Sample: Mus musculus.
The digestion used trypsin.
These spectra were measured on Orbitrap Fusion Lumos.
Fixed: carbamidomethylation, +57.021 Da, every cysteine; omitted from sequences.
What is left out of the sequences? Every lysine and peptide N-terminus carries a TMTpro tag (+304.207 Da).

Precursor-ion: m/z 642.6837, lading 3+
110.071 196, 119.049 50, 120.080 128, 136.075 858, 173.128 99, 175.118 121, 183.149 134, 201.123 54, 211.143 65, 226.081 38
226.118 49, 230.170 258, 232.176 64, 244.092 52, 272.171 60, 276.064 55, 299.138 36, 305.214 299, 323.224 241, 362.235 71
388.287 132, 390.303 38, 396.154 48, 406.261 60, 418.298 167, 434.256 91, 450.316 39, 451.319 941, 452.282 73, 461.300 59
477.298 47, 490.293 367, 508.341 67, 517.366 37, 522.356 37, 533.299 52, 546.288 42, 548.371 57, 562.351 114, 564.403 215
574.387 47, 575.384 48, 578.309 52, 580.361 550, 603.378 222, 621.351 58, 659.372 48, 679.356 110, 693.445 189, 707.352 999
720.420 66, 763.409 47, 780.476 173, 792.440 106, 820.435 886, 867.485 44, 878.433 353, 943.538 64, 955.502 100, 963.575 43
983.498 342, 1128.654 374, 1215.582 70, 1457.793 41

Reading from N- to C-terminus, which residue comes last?
That is lysine (K).

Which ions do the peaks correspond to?
| m/z | ion |
|---|---|
| 451.319 | y1 +K |
| 580.361 | y2 +E |
| 693.445 | y3 +I |
| 780.476 | y4 +S |
| 943.538 | y5 +Y |
| 434.256 | b1 +E |
| 578.309 | b3 +SG |
| 707.352 | b4 +E |
| 820.435 | b5 +L |
| 983.498 | b6 +Y |
| 562.351 | y2-H2O |
| 1215.582 | b8-H2O |
| 406.261 | a1 |
| 679.356 | a4 |
| 792.440 | a5 |
| 955.502 | a6 |
| 173.128 | internal-SI-CO |
| 201.123 | internal-SI |
| 136.075 | imm. Y |
| 305.214 | intact tag |

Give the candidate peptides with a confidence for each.
ESGELYYSIEK
Match confidence: 0.99
Other contenders: none close